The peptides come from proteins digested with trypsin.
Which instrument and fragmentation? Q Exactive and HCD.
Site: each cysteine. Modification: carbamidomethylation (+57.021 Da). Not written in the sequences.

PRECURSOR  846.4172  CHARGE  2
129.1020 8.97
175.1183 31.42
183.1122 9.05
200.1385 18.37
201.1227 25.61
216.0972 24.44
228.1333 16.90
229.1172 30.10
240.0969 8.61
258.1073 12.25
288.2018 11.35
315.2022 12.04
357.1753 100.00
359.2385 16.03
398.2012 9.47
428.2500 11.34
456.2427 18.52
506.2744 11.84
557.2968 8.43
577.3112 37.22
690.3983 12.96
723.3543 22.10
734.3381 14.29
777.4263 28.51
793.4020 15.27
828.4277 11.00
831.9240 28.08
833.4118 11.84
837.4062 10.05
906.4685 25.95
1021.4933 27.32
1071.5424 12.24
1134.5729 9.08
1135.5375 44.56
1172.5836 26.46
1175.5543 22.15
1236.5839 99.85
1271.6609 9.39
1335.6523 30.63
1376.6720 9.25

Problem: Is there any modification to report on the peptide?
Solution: Yes, the peptide bears oxidation on M12.

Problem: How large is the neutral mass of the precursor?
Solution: 1690.820 Da, calculated as (m/z − 1.00728) × 2.

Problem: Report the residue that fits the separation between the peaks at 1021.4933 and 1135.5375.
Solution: The match is asparagine (N): gap 114.0442, residue mass 114.0429.

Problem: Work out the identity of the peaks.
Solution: 175.1183 [y1], 288.2018 [y2], 359.2385 [y3], 506.2744 [y4], 577.3112 [y5], 690.3983 [y6], 777.4263 [y7], 906.4685 [y8], 1021.4933 [y9], 1135.5375 [y10], 1236.5839 [y11], 1335.6523 [y12], 229.1172 [b2], 357.1753 [b3], 456.2427 [b4], 557.2968 [b5], 1071.5424 [y10-CH4SO], 1172.5836 [y11-CH4SO], 1271.6609 [y12-CH4SO], 723.3543 [y13-H2O^2], 201.1227 [a2], 428.2500 [a4], 837.4062 [prec-H2O^2], 200.1385 [internal QV-CO], 216.0972 [internal TN], 228.1333 [internal QV], 240.0969 [internal EQ-H2O], 258.1073 [internal EQ]

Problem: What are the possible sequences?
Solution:
- VEQVTNDESIAM[Oxidation]ALR (secure)

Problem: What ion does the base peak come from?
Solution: m/z 357.1753, ion b3, the first 3 residues (VEQ), charge 1+.

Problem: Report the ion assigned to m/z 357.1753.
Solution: Peak at m/z 357.1753, assigned b3: the first 3 residues (VEQ), charge 1+.

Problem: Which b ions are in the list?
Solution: b2, b3, b4 and b5.